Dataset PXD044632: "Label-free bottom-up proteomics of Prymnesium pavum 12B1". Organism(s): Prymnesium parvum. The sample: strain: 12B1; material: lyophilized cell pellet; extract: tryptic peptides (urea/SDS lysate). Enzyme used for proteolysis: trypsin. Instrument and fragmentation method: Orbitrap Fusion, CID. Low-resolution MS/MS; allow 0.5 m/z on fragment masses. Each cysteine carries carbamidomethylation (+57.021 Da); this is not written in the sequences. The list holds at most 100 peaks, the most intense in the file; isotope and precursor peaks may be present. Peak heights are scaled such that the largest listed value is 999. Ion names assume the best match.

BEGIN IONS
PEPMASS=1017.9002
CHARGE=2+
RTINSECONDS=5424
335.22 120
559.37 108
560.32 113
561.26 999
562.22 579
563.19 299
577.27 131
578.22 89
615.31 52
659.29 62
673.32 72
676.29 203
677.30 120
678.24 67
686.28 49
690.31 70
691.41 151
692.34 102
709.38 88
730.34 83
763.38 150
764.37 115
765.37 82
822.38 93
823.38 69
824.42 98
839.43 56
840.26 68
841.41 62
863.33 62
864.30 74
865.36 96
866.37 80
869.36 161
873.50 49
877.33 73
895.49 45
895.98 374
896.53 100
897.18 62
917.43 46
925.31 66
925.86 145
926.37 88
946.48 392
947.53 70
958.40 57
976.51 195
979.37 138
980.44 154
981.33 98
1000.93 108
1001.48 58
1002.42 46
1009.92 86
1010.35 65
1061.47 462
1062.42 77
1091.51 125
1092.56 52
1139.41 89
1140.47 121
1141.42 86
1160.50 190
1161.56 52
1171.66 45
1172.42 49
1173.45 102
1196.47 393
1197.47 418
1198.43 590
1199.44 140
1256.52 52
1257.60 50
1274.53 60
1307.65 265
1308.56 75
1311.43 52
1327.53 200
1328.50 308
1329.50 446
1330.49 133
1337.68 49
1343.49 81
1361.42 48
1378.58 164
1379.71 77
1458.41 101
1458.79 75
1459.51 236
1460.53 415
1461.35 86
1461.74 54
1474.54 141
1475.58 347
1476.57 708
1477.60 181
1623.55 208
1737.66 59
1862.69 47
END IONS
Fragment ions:
y2: 335.22
b5-H2O: 559.37
b5-NH3: 560.32
y4: 561.26
b5: 577.27
y5-NH3: 659.29
y5: 676.29
b6-H2O: 690.31
b6-NH3: 691.41
y6: 763.38
b7-NH3: 822.38
b7: 839.43
y7: 864.30
b8: 896.53
y8: 979.37
y9: 1139.41
b10: 1171.66
y10: 1196.47
y11: 1327.53
y12: 1458.41
b13: 1474.54
First choice: SVLNYMMGCDTSDPECR
Confidence: confident, 99%
Calculated mass: 2033.7951 Da; Mass error: -4.6 ppm; Bond coverage: 10 of 16; Neutral mass: 2033.786 Da; Order taken from the database: S1-Y5, P14-E15, C16-R17